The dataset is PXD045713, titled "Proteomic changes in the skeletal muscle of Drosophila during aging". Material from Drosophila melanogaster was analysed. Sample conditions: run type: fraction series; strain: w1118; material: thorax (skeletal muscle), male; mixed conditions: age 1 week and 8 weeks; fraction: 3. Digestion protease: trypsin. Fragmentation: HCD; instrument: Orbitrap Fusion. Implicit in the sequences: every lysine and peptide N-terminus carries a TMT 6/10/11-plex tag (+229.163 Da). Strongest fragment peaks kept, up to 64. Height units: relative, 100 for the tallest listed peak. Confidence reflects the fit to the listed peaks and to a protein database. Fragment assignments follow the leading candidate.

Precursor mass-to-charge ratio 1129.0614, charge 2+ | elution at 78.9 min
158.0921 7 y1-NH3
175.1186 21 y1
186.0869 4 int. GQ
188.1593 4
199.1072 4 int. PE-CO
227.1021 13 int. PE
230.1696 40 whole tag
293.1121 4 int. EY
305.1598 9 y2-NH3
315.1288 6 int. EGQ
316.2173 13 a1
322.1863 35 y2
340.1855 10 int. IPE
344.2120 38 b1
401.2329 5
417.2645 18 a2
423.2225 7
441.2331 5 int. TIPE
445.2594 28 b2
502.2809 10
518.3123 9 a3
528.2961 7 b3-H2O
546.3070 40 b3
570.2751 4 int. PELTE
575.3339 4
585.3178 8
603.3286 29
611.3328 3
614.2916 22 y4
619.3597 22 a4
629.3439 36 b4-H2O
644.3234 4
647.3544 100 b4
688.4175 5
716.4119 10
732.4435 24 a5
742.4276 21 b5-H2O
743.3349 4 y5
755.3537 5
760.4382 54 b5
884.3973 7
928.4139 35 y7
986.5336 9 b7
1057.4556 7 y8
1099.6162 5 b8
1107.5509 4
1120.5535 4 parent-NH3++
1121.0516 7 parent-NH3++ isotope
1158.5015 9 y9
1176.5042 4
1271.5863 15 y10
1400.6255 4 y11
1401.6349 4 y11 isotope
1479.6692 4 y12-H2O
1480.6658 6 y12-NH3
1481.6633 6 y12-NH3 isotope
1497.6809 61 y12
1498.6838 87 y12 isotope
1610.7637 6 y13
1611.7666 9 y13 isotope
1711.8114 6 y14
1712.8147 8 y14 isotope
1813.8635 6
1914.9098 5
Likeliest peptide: NTTTIPELTEGQEYEFR (0.99)
Modified residues: only the fixed ones | Elemental formula: C96[13C]4H154N23[15N]O35 | Error: -1.4 ppm | Share of listed intensity explained: 88% | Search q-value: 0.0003 | From protein: Bent, isoform F (bt, D1YSG0) | Residues: 5821-5837 | Taxon: Drosophila melanogaster | Neutral mass: 2256.108 Da